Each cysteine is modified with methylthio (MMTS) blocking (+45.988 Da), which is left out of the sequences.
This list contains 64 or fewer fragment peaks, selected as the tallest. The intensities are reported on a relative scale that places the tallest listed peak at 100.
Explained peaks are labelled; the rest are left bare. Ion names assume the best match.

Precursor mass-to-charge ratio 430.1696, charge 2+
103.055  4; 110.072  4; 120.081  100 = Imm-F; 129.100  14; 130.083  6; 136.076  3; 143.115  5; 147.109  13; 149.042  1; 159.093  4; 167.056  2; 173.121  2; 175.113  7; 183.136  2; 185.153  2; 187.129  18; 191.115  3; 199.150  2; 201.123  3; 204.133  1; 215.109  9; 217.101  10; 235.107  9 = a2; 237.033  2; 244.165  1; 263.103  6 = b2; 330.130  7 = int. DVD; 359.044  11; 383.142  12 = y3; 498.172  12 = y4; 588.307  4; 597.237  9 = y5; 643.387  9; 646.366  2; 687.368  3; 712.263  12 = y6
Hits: {"FDVDCSK": 0.99}
PTMs: only the fixed ones | Theoretical neutral mass: 858.3252 Da | Matched intensity: 53% | Neutral mass: 858.325 Da | Order taken from the database: C5-K7

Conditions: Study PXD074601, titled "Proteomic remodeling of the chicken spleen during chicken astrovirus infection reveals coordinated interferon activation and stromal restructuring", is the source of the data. Origin (species): Gallus gallus. Sample conditions: strain: specific-pathogen-free White Leghorn; material: spleen; time: 4 days post-infection. Cleavage enzyme: trypsin. Measured on Q Exactive.